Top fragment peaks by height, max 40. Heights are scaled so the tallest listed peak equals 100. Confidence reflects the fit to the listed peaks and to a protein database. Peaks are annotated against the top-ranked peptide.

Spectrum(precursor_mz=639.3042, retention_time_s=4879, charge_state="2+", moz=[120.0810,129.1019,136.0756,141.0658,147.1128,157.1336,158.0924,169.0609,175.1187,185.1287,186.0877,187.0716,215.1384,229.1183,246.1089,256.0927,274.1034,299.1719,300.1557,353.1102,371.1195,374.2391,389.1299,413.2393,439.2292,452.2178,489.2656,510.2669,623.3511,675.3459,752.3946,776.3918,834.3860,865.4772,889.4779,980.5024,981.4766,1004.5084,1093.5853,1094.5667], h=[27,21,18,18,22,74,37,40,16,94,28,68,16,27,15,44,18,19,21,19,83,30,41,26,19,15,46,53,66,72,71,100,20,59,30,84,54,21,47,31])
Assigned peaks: 147.1128 [y1 +K]; 374.2391 [y3 +NL]; 489.2656 [y4 +D]; 675.3459 [y5 +W]; 776.3918 [y6 +T]; 889.4779 [y7 +L]; 1004.5084 [y8 +D]; 187.0716 [b2 +(fo)-SA]; 274.1034 [b3 +S]; 389.1299 [b4 +D]; 129.1019 [y1-H2O]; 169.0609 [b2-H2O]; 256.0927 [b3-H2O]; 371.1195 [b4-H2O]; 246.1089 [a3]
Matches:
  (fo)-SASDLTWDNLK: 90%
Molecular formula: C55H84N14O21
Error: +0.2 ppm
Taxon: Homo sapiens
Observed mass: 1276.594 Da
Residues the ladder does not order: S1-A2, N9-L10

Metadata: The material is from Homo sapiens. Recorded for this sample: material: wound fluid; clinical group: fingertip amputation wound; treatment: silicone finger cap. Cleaved with trypsin. Acquisition was done on Q Exactive HF.